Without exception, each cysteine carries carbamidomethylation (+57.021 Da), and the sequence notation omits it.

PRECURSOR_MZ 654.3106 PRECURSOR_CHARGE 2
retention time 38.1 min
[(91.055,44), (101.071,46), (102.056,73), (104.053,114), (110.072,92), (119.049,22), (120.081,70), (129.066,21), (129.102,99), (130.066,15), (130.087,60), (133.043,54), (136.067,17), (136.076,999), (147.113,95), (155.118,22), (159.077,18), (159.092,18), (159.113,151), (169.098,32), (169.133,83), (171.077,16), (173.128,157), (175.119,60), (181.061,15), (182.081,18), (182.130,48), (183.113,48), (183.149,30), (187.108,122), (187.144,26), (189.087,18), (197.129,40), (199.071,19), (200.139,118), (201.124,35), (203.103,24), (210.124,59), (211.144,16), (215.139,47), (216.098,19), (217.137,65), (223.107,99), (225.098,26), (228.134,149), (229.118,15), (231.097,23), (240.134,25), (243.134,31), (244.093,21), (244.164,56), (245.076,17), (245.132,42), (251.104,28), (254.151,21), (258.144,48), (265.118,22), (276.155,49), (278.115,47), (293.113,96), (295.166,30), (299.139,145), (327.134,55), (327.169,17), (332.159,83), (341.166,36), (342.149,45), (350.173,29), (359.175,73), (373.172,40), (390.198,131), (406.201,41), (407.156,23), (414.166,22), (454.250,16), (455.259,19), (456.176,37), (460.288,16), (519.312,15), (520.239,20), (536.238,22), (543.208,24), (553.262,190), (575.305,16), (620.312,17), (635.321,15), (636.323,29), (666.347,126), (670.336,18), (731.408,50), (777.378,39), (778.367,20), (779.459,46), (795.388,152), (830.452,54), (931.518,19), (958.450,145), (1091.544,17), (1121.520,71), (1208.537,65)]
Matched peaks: {"E immonium": 102.056, "y1-H2O": 129.102, "y1-NH3": 130.087, "Y immonium": 136.076, "y1": 147.113, "a2": 159.113, "b2-H2O": 169.098, "b2": 187.108, "internal EI-CO": 215.139, "internal NE-CO": 216.098, "internal SY-CO": 223.107, "internal EI": 243.134, "internal NE": 244.093, "internal SY": 251.104, "y2-H2O": 258.144, "internal YE-CO": 265.118, "y2": 276.155, "internal YN": 278.115, "internal YE": 293.113, "internal YY-CO": 299.139, "internal YY": 327.134, "b3-H2O": 332.159, "b3": 350.173, "y3-NH3": 373.172, "y3": 390.198, "internal YEI": 406.201, "internal YNE": 407.156, "internal SYY": 414.166, "internal YYE": 456.176, "internal EIYN": 520.239, "y4-NH3": 536.238, "internal SYYE": 543.208, "y4": 553.262, "y5": 666.347, "y6-H2O": 777.378, "y6-NH3": 778.367, "y6": 795.388, "y7": 958.450, "y8": 1121.520, "y9": 1208.537}
Candidate: VSYYEIYNEK - 99%
Calculated monoisotopic mass: 1306.6081 Da
Explained intensity: 60%
Bond coverage: 9 of 9
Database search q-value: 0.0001

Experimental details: Peptides were generated by digestion with trypsin. The fragmentation method was HCD.